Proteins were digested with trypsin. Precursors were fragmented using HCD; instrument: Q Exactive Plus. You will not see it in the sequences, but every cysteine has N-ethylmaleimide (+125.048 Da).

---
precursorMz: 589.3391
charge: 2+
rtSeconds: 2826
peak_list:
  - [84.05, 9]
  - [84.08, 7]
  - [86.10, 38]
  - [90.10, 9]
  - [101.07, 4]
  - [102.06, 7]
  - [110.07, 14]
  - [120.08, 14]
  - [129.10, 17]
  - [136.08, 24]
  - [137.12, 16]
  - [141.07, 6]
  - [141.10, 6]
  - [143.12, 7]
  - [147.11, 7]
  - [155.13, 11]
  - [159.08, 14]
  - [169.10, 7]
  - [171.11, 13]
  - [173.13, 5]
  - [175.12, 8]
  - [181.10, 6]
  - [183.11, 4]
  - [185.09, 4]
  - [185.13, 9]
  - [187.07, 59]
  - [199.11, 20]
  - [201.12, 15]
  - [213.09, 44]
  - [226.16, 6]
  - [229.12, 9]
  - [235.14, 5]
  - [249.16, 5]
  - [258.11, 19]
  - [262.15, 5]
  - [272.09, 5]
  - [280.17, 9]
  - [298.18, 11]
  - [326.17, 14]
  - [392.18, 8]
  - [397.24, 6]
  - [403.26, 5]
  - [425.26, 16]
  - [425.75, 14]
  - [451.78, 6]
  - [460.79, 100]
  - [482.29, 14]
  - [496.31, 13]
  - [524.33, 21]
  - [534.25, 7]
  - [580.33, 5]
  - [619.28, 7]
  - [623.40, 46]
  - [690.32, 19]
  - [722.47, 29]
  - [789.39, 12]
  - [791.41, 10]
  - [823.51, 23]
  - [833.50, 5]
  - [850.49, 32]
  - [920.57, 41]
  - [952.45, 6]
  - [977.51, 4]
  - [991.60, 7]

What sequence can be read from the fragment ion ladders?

A precursor at m/z 589.3391 with charge 2+ means a neutral mass of 1176.664 Da.

The y ladder begins at 19.018 (water plus a proton) and is read from the C-terminus:
y1 155.13: +136.11 = K(+8.01)
y2 226.16: +71.03 = A
y4 425.26: +199.10 = a gap consistent with A + Q
y5 524.33: +99.07 = V
y6 623.40: +99.07 = V
y7 722.47: +99.07 = V
y8 823.51: +101.04 = T
y9 920.57: +97.06 = P
y10 991.60: +71.03 = A
Final y -> MH+: 186.07 = a gap consistent with W, or A + D, or E + G

From a start of one proton (1.007), the b ions read from the N-terminal end:
b? 187.07: +186.06 = a gap consistent with W, or A + D, or E + G
b? 258.11: +71.04 = A

Putting the steps together: [186.06 Da]APTVVV[199.10 Da]AK(+8.01). This is not a full sequence.

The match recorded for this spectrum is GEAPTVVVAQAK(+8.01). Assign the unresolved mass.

186.06 = GE (calculated 186.064)
199.10 = AQ (calculated 199.096)
Whole peptide: calculated 1176.659 Da, measured 1176.664.

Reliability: 99%
Fragment annotation: y9++ (460.79); b2+ (187.07); y6+ (623.40); y9+ (920.57); y7+ (722.47); y8+ (823.51); y5+ (524.33); int. PT (199.11); b3+ (258.11); y4+ (425.26); y1-H2O+ (137.12); int. TV (201.12); a2+ (159.08); int. VA (171.11); y10++ (496.31); y1+ (155.13); int. PTV (298.18); int. PTV-H2O (280.17); Imm-E-H2O (84.05); Imm-E (102.06); int. AP (169.10); y10+ (991.60); int. VA-CO (143.12); int. PT-H2O (181.10); int. PTVV (397.24); y2+ (226.16); y9-H2O++ (451.78); int. AP-CO (141.10); precursor-H2O++ (580.33); y8-H2O++ (403.26); int. TV-CO (173.13); Imm-Q (101.07); int. TV-H2O (183.11)